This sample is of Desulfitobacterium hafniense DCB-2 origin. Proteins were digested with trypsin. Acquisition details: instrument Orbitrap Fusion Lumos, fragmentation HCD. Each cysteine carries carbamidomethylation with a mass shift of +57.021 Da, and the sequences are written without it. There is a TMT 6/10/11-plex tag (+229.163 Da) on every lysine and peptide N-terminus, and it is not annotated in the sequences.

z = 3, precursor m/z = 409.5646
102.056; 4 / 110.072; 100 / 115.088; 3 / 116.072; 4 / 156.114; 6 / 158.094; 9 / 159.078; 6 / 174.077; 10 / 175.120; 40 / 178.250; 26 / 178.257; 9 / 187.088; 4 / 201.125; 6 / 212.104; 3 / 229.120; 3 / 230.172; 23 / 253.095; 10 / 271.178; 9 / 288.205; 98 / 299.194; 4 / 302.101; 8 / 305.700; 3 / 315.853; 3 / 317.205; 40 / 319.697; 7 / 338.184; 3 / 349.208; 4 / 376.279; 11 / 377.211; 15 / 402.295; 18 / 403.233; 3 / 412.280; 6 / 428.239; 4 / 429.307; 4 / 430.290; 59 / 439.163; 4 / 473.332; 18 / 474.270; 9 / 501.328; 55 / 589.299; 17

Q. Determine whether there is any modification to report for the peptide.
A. Nope.

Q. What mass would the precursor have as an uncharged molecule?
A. 1225.672 Da, found by subtracting 1.00728 from the m/z and multiplying the difference by 3.

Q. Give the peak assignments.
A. imm(H) = 110.072, y1-17 = 158.094, y1 = 175.120, int(DI-28) = 201.125, int(DI) = 229.120, whole tag = 230.172, int(HD) = 253.095, y2-17 = 271.178, y2 = 288.205, int(DAD) = 302.101, b1 = 317.205, b4^2+ = 319.697, b5^2+ = 377.211, a2 = 402.295, y3 = 403.233, b2-18 = 412.280, b2 = 430.290, int(HDAD) = 439.163, a3 = 473.332, y4 = 474.270, b3 = 501.328, y5 = 589.299

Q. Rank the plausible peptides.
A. SLAHDADIR
Match probability: 99%